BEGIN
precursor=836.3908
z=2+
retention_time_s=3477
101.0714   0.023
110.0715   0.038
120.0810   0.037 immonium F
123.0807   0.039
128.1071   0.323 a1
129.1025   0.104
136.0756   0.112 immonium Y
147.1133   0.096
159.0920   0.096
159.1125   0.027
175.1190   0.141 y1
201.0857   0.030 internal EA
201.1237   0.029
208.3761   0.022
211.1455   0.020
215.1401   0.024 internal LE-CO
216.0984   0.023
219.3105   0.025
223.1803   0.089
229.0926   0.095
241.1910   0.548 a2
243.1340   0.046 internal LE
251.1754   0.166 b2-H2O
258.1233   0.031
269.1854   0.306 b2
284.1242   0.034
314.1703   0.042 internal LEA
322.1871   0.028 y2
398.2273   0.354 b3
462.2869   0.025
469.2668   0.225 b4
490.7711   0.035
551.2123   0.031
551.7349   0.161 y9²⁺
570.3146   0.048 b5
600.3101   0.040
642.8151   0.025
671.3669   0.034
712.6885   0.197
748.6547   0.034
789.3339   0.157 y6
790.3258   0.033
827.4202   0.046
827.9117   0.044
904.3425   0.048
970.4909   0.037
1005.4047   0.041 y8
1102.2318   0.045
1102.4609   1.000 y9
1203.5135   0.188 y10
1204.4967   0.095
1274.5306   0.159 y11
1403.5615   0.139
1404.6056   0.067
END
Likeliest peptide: [Acetyl]-LLEATPTDSC[Carbamidomethyl]GYFR (almost certain, 99%)
Chemical formula: C73H110N18O25S
Theoretical neutral mass: 1670.7610 Da
Mass error: +3.6 ppm
Matched intensity: 70%
Organism: Homo sapiens
Measured neutral mass: 1670.767 Da

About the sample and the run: Organism of origin: Homo sapiens. Sample details: tag: HA. Cleaved with trypsin. Fragmentation type: HCD.